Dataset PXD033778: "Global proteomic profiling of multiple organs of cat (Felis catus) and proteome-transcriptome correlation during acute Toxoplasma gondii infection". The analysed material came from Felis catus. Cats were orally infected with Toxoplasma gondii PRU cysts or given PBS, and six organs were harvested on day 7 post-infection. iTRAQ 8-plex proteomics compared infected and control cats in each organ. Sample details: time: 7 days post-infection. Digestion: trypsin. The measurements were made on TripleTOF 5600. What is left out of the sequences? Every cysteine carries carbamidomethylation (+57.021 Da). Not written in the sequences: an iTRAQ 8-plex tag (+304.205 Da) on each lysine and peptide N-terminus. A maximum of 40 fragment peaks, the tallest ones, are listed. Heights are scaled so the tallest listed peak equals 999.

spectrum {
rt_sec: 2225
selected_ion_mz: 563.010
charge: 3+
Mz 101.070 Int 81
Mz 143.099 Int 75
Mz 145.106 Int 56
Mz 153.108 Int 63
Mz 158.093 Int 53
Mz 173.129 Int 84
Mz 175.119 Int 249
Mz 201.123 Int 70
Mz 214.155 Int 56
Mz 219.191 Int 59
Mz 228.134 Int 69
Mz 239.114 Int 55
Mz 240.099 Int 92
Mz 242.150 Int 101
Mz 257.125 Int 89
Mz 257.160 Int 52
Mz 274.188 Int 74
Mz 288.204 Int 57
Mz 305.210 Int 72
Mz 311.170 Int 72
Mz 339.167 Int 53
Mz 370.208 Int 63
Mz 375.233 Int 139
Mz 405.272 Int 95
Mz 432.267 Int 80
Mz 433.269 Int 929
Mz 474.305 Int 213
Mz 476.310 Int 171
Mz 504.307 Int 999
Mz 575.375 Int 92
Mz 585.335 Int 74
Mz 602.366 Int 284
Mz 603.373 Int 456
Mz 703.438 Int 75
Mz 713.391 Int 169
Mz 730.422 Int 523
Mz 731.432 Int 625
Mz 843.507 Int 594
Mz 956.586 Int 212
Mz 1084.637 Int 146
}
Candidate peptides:
- QAVQILQQVTVR - 99%
Explained intensity: 91%; Bonds covered: 11 of 11; From protein: BAR domain-containing protein (SH3GL2, A0ABI7Y6G9); Protein positions: 228-239; Protein's organism: Felis catus; Measured neutral mass: 1686.008 Da
Interpreted peaks: 175.12 [y1], 274.19 [y2], 375.23 [y3], 474.31 [y4], 602.37 [y5], 730.42 [y6], 843.51 [y7], 956.59 [y8], 1084.64 [y9], 433.27 [b1], 504.31 [b2], 603.37 [b3], 731.43 [b4], 158.09 [y1-NH3], 257.16 [y2-NH3], 585.34 [y5-NH3], 713.39 [y6-NH3], 405.27 [a1], 476.31 [a2], 575.38 [a3], 703.44 [a4], 173.13 [int. VT-CO], 201.12 [int. VT], 214.16 [int. QI-CO], 228.13 [int. VQ], 242.15 [int. QI], 257.13 [int. QQ], 370.21 [int. LQQ], 101.07 [immonium Q], 305.21 [tag ion]